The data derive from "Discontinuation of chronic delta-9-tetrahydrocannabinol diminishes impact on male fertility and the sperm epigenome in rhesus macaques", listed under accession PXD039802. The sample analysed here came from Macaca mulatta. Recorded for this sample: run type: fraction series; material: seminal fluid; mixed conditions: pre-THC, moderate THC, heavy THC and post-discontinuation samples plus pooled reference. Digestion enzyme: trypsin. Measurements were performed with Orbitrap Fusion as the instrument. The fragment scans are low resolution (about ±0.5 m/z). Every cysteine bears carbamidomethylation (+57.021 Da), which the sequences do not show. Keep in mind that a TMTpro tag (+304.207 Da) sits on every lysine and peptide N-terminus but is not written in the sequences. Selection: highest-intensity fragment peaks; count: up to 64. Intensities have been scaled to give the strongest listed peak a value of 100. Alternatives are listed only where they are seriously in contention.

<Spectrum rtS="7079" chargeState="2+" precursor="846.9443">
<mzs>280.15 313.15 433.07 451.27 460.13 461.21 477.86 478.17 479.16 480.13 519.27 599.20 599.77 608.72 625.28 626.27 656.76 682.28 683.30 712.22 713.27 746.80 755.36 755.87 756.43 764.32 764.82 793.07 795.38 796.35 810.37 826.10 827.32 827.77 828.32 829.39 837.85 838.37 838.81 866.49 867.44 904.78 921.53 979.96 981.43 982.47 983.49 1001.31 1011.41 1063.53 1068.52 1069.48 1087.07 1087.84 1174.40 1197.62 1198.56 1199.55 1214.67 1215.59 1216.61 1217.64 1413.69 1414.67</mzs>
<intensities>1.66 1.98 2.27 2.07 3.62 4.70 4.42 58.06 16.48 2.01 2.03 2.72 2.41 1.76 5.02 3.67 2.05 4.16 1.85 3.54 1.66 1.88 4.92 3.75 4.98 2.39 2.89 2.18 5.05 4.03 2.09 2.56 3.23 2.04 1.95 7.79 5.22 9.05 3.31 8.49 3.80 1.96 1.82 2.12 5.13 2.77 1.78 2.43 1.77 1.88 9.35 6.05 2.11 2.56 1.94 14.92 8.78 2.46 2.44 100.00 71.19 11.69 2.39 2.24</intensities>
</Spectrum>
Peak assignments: 280.15 -> y2 | 478.17 -> y4 | 625.28 -> y5 | 712.22 -> y6 | 827.32 -> y7 | 519.27 -> b2 | 682.28 -> b3 | 795.38 -> b4 | 866.49 -> b5 | 981.43 -> b6 | 1068.52 -> b7 | 1215.59 -> b8 | 1413.69 -> b10 | 460.13 -> y4-H2O | 461.21 -> y4-NH3 | 1197.62 -> b8-H2O | 837.85 -> precursor-H2O²⁺ | 479.16 -> y4 iso1 | 683.30 -> b3 iso1 | 713.27 -> y6 iso1 | 867.44 -> b5 iso1 | 982.47 -> b6 iso1 | 1069.48 -> b7 iso1 | 1198.56 -> b8-H2O iso1 | 1216.61 -> b8 iso1 | 1414.67 -> b10 iso1
Likeliest peptide: TLYLADSFPTNF (secure, 99%)
Mods: only the fixed ones
Elemental formula: C74[13C]7H118N14[15N]2O23
Calculated monoisotopic mass: 1691.8731 Da
Explained intensity: 75%
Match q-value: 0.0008
Observed mass: 1691.874 Da
Order not shown by the fragments: T1-L2, P9-T10, N11-F12